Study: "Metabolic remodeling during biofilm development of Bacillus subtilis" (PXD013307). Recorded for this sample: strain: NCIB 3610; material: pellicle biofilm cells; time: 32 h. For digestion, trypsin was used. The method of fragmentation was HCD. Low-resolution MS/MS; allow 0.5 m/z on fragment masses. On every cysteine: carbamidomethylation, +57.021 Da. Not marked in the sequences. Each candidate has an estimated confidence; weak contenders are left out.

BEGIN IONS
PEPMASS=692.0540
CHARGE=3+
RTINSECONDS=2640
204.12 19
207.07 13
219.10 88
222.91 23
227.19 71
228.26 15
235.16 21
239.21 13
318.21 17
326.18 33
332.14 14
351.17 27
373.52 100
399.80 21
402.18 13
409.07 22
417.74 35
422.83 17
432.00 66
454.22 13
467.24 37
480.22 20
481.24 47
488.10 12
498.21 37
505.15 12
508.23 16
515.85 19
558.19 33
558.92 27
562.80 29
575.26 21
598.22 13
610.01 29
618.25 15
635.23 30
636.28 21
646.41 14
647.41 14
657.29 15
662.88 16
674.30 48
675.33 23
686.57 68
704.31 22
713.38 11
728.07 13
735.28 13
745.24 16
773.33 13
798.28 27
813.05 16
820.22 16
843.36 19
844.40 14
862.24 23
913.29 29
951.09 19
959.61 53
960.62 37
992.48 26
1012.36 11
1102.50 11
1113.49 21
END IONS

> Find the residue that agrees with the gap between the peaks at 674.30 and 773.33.
The step is 99.03; valine (V) has residue mass 99.07 and matches it.

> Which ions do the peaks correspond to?
  222.91 y3++
  745.24 y6
  373.52 y6++
  558.19 y10++
  575.26 b5
  674.30 b6
  773.33 b7
  422.83 b8++
  480.22 b9++
  515.85 b10++
  959.61 y18++ or b9
  675.33 b6 isotope

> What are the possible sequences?
- RLAAYVVADAAIDTAELRR - 99%